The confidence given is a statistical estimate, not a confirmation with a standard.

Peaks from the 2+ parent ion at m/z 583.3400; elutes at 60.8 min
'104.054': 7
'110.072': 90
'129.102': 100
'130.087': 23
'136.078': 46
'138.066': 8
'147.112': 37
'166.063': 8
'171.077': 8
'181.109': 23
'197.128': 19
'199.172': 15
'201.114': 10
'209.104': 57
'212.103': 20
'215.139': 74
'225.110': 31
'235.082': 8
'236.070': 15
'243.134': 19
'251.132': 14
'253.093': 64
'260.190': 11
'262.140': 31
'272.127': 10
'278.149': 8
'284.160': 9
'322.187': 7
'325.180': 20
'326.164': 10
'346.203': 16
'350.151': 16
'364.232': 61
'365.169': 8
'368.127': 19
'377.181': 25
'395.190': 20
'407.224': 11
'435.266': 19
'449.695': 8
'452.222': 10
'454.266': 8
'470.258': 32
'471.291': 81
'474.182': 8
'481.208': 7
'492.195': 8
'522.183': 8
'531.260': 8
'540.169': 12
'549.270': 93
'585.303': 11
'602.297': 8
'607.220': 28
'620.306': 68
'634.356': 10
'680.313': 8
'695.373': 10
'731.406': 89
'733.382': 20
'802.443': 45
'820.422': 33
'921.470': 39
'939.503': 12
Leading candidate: LLHAPYPNIK
Probability: 0.99
Calculated mass: 1164.6655 Da | Error: -0.1 ppm | Share of listed intensity explained: 40% | Cleavages seen: 6 of 9 | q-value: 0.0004
Ion assignments: [(110.072, "immonium H"), (129.102, "y1-18"), (130.087, "y1-17"), (136.078, "immonium Y"), (147.112, "y1"), (322.187, "int LHA"), (364.232, "b3"), (435.266, "b4"), (454.266, "y4-17"), (470.258, "y8^2+"), (471.291, "y4"), (585.303, "int PYPNI"), (634.356, "y5"), (731.406, "y6"), (802.443, "y7"), (939.503, "y8")]
Likely interfering peptide: ELTSLAPSSMK [z=2] - b2 243.134, y5 549.270, y6 620.306, y8 820.422, y9 921.470

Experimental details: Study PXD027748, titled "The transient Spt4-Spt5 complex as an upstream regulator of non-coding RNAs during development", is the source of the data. Taxon: Paramecium tetraurelia. The study examines the role of the Spt4-Spt5 elongation complex in germline non-coding transcription during meiosis in Paramecium tetraurelia. Cells expressing 3xFLAG-tagged Spt4mB or Spt5m, and control cells, were harvested at the start of the sexual cycle, and anti-FLAG pull-downs were analysed by mass spectrometry to identify interacting proteins. Sample conditions: material: whole-cell extract; time: beginning of sexual cycle (meiosis); medium: WGP medium, then starved; extract: anti-FLAG immunoprecipitate. The proteins were cleaved with trypsin. Data were collected on Q Exactive.